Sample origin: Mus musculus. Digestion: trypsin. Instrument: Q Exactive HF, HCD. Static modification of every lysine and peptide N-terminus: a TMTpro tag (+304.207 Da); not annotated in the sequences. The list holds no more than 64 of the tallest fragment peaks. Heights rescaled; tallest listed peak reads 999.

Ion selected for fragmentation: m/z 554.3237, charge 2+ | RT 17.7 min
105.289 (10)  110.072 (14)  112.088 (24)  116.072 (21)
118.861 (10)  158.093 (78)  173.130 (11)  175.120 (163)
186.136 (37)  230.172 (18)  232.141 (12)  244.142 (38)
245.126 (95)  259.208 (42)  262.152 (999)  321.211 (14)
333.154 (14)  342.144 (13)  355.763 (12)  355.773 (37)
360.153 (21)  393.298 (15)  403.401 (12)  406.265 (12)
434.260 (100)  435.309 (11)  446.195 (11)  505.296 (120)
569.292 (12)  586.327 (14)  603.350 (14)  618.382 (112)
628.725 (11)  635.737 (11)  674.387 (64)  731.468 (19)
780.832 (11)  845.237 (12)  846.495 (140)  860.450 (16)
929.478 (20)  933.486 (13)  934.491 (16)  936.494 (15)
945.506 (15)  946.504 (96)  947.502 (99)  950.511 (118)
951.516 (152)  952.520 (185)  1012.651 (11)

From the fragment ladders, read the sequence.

At charge 2+, a precursor m/z of 554.3237 gives a neutral mass of 1106.633 Da.

With water plus a proton (19.018) as the starting point, the y ladder from the C-terminus reads:
y1 175.120: +156.102 = R
y2 262.152: +87.032 = S
y 603.350: +341.198 = an open gap
y 674.387: +71.037 = A
Final y -> MH+: 433.25 = E with the terminal +304.21

Here is the b series, read from the N-terminus and starting from a proton (1.007):
b1 434.260: +433.253 = E with the terminal +304.21
b2 505.296: +71.036 = A
b3 618.382: +113.086 = L/I
b4 731.468: +113.086 = L/I
b5 846.495: +115.027 = D
Remaining mass between the last b ion and MH+ - H2O: 243.13 = a gap (could be R + S, in either order)

Matched peptide: EALLDSR. Calculated mass: 1106.626 Da. The ladders do not distinguish L from I.

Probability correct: 99%
Annotated peaks: {"immonium R-NH3": 112.09, "y1-NH3+": 158.09, "y1+": 175.12, "y2-H2O+": 244.14, "y2-NH3+": 245.13, "y2+": 262.15, "y3-NH3+": 360.15, "a1+": 406.27, "b1+": 434.26, "b2+": 505.30, "y5-NH3+": 586.33, "y5+": 603.35, "b3+": 618.38, "y6+": 674.39, "b4+": 731.47, "b5+": 846.50}